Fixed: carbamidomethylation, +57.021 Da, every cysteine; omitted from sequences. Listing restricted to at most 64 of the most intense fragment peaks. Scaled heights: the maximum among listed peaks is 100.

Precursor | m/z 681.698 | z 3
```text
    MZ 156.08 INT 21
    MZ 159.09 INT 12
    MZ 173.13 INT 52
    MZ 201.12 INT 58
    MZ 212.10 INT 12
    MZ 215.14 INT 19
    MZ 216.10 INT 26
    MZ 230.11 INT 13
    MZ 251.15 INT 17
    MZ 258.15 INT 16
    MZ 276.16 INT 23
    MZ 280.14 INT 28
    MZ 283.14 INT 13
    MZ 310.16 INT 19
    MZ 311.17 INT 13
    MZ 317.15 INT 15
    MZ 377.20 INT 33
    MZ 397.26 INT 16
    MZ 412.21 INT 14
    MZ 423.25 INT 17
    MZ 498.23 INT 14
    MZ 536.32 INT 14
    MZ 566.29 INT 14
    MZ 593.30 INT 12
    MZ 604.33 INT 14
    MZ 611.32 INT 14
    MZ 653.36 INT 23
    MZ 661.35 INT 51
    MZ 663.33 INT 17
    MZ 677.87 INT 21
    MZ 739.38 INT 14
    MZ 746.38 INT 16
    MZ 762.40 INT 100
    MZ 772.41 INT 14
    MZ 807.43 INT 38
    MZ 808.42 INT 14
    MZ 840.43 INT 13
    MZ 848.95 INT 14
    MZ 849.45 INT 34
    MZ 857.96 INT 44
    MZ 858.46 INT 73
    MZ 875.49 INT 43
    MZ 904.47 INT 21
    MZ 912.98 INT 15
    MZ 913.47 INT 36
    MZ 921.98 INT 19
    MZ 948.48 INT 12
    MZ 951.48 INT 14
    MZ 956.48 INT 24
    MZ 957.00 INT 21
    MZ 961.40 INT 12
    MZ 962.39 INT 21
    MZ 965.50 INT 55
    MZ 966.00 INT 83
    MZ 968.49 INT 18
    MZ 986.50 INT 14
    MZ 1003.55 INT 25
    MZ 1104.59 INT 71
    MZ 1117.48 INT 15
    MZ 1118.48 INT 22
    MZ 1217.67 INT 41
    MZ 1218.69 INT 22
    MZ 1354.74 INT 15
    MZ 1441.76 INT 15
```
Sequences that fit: {"ISQTATSHLTQITGNLTEK": 0.99}
Modified residues: none | Molecular formula: C86H147N25O32 | Calculated monoisotopic mass: 2042.0644 Da | Share of listed intensity explained: 71% | Cleavages seen: 15 of 18 | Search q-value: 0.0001 | Neutral mass: 2042.072 Da | Order not shown by the fragments: A5-T6, N15-L16, E18-K19
Interpreted peaks: {"a(2)": 173.13, "b(2)": 201.12, "int. QT-H2O": 212.10, "int. LT": 215.14, "int. SQ": 216.10, "int. QT": 230.11, "int. HL": 251.15, "y(2)-H2O": 258.15, "y(2)": 276.16, "b(3)-H2O": 311.17, "int. SQT": 317.15, "y(3)": 377.20, "y(5)": 604.33, "y(6)": 661.35, "y(12)(2+)": 677.87, "y(7)": 762.40, "y(15)(2+)": 807.43, "y(16)-H2O(2+)": 848.95, "y(16)-NH3(2+)": 849.45, "y(16)(2+)": 857.96, "y(8)-NH3": 858.46, "y(8)": 875.49, "y(17)-H2O(2+)": 912.98, "y(17)-NH3(2+)": 913.47, "y(17)(2+)": 921.98, "y(18)-H2O(2+)": 956.48, "y(18)-NH3(2+)": 957.00, "y(18)(2+)": 965.50, "y(18)(2+) M+1": 966.00, "y(9)-NH3": 986.50, "y(9)": 1003.55, "y(10)": 1104.59, "y(11)": 1217.67, "y(12)": 1354.74, "y(13)": 1441.76}

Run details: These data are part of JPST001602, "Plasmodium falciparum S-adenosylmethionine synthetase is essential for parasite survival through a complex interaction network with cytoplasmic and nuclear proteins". Experimental condition: organism: Plasmodium falciparum; strain: NF54; extract: streptavidin pull-down of biotinylated proteins; method: nanoLC-MS/MS Orbitrap Exploris 480 DDA positive mode. The proteins were cleaved with trypsin. The fragmentation method was HCD.